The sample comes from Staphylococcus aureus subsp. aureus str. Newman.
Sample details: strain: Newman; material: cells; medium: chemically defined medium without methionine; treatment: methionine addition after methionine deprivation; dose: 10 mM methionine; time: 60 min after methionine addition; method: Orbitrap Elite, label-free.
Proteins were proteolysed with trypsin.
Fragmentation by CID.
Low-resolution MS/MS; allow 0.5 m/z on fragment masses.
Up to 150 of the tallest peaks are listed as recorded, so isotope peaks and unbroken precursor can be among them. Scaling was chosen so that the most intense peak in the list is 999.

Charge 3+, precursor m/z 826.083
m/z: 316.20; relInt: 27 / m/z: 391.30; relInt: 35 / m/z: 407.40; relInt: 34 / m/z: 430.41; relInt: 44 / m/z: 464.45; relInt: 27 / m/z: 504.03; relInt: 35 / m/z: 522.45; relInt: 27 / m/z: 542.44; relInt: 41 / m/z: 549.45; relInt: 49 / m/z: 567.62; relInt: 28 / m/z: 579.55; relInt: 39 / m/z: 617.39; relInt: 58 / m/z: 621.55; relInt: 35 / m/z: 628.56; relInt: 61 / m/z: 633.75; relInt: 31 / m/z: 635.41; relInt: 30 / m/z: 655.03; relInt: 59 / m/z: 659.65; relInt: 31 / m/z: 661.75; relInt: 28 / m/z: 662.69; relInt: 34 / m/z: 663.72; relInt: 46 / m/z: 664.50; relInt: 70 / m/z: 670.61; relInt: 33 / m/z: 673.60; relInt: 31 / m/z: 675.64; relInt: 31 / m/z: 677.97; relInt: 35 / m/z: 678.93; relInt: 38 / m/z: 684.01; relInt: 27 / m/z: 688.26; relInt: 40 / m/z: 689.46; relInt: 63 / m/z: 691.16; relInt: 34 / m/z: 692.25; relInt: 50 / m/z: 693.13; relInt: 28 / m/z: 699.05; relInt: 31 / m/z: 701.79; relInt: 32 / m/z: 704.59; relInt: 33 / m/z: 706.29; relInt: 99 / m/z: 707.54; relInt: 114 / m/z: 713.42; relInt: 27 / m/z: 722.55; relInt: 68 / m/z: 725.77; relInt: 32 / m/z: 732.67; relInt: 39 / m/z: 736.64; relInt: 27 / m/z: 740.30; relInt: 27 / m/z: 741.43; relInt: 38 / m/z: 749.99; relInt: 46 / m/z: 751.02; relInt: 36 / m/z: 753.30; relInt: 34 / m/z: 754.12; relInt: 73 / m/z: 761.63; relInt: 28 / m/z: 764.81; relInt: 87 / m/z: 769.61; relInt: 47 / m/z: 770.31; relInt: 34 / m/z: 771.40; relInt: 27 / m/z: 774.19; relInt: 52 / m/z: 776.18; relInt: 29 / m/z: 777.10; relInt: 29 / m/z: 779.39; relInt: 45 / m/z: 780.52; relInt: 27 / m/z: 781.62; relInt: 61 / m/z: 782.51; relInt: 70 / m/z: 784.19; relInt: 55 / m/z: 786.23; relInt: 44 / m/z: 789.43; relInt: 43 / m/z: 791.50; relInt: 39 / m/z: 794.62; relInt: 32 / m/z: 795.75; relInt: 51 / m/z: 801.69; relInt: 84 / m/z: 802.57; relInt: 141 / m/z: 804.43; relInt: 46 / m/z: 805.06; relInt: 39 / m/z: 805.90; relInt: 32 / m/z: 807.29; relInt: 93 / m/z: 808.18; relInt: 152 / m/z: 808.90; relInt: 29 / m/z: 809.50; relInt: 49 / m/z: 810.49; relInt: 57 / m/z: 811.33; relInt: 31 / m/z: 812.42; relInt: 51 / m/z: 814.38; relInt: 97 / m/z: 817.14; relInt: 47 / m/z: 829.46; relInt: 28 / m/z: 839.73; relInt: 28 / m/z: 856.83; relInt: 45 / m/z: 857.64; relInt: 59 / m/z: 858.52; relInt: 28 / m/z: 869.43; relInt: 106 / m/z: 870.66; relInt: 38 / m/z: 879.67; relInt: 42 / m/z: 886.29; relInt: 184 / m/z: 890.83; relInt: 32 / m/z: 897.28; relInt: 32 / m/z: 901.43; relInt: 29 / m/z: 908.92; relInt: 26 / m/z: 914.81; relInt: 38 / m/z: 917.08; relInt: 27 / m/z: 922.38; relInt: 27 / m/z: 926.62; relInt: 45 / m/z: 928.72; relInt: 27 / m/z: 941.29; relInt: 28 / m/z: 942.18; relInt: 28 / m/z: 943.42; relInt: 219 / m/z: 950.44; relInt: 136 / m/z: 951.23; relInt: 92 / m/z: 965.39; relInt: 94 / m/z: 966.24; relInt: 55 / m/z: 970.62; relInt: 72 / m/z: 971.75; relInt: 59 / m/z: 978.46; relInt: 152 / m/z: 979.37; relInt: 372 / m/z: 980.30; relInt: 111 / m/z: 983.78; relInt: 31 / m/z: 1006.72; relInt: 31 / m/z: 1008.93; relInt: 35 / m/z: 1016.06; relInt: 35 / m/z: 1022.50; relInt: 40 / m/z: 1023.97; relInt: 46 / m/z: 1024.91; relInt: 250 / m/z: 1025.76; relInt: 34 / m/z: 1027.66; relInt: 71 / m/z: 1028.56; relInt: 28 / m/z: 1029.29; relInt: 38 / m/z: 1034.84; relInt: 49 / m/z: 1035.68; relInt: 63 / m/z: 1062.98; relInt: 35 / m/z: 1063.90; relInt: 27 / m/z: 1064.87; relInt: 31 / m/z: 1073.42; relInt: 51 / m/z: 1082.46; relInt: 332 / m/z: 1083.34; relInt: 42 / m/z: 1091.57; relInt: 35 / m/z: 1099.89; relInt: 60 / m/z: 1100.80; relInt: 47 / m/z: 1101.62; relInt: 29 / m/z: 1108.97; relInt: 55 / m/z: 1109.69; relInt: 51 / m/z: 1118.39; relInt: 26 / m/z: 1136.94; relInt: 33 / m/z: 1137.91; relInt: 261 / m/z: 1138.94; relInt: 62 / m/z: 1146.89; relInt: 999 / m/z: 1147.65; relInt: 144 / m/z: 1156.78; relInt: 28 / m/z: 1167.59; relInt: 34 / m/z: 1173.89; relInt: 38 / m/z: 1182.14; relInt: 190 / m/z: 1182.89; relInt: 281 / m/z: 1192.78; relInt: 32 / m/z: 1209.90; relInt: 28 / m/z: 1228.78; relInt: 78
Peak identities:
m/z 869.43: y7
m/z 707.54: y11^2
m/z 886.29: y14^2 +IPF
m/z 943.42: y15^2 +N
m/z 1024.91: y16^2 +Y
m/z 1082.46: y17^2 +D
m/z 1146.89: y18^2 +E
m/z 764.81: y18^3
m/z 1182.14: y19^2 +A
m/z 706.29: b6
m/z 978.46: b16^2
Candidate peptides:
#1 IAEDYNIPFK[+57.0215]EETFTVDFLK (tentative, 55%)
#2 IAEDYNIPFKE[+57.0215]ETFTVDFLK (speculative, 10%)
#3 IAEDYNIPFKEE[+57.0215]TFTVDFLK (speculative, 5%)
The site of the modification is ambiguous.
Precursor neutral mass: 2475.227 Da